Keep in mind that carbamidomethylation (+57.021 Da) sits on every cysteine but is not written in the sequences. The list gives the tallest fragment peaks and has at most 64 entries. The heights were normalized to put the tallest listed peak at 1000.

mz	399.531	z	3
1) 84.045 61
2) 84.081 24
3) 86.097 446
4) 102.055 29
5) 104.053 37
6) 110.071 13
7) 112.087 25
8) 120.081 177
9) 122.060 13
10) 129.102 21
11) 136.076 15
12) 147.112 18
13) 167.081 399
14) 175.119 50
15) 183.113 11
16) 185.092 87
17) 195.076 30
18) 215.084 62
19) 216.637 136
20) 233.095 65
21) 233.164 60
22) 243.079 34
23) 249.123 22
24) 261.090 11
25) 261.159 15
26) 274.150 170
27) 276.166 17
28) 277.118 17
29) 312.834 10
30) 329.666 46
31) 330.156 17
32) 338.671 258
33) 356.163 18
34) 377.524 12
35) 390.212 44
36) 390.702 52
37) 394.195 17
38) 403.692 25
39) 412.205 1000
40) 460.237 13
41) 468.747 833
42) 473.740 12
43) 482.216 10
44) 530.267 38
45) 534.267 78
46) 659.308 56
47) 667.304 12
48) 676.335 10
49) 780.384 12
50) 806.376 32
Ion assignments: E-H2O immonium at 84.045 | L/I immonium at 86.097 | a1 at 102.055 | M immonium at 104.053 | R-NH3 immonium at 112.087 | F immonium at 120.081 | y1 at 175.119 | y3++ at 216.637 | a2 at 233.095 | int(LF-CO) at 233.164 | b2-H2O at 243.079 | int(FE-CO) at 249.123 | b2 at 261.090 | int(LF) at 261.159 | y4++ at 274.150 | y2 at 276.166 | int(FE) at 277.118 | y7+++ at 312.834 | y5-H2O++ at 329.666 | y5-NH3++ at 330.156 | y5++ at 338.671 | b3-H2O at 356.163 | y6-NH3++ at 403.692 | y6++ at 412.205 | y7-NH3++ at 460.237 | y7++ at 468.747 | y4-NH3 at 530.267 | y8++ at 534.267 | y5-NH3 at 659.308 | y5 at 676.335 | y6-NH3 at 806.376
Best hit: EMLFEDRTR
Estimated probability: 0.99
Other candidates: nothing close
Mods: none
Chemical formula: C50H81N15O17S
Calculated mass: 1195.5656 Da
Protein: Lysine-specific demethylase RSBN1L (RSBN1L, Q6PCB5)
Observed mass: 1195.571 Da
Order not shown by the fragments: none

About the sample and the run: Species sampled: Homo sapiens. Conditions of this sample: strain: HEK293T; material: cells. Proteolytic enzyme: trypsin. Which fragmentation method? HCD.